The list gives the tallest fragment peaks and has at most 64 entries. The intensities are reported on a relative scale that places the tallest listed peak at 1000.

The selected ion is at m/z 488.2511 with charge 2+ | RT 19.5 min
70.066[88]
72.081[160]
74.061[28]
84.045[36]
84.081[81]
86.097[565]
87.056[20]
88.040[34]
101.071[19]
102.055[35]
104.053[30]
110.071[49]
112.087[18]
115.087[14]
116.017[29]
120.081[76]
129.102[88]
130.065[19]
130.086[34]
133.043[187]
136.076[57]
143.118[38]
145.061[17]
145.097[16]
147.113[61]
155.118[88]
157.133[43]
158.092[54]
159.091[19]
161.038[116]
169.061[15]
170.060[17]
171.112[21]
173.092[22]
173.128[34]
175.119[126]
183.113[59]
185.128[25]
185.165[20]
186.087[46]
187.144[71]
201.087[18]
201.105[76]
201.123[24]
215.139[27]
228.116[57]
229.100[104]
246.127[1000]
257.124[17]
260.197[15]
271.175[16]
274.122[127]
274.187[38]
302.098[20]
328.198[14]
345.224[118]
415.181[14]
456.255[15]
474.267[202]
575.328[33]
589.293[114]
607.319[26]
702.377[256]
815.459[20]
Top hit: C[Carbamidomethyl]ILDEGLR - almost certain, 99%
Molecular formula: C40H70N12O14S; Error: +2.2 ppm; Explained intensity: 62%; Bonds covered: 6 of 7; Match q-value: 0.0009
Assignments:
175.119	y_1
345.224	y_3
474.267	y_4
589.293	y_5
702.377	y_6
815.459	y_7
274.122	b_2
158.092	y_1-NH3
271.175	y_2-NH3
328.198	y_3-NH3
456.255	y_4-H2O
133.043	a_1
246.127	a_2
143.118	GL-CO internal
171.112	GL internal
302.098	DEG internal
415.181	LDEG internal
84.045	E-H2O immonium
86.097	L/I immonium
88.040	D immonium
102.055	E immonium
112.087	R-NH3 immonium

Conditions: The peptides come from proteins digested with trypsin. MS2 spectra: HCD, acquired on Q Exactive.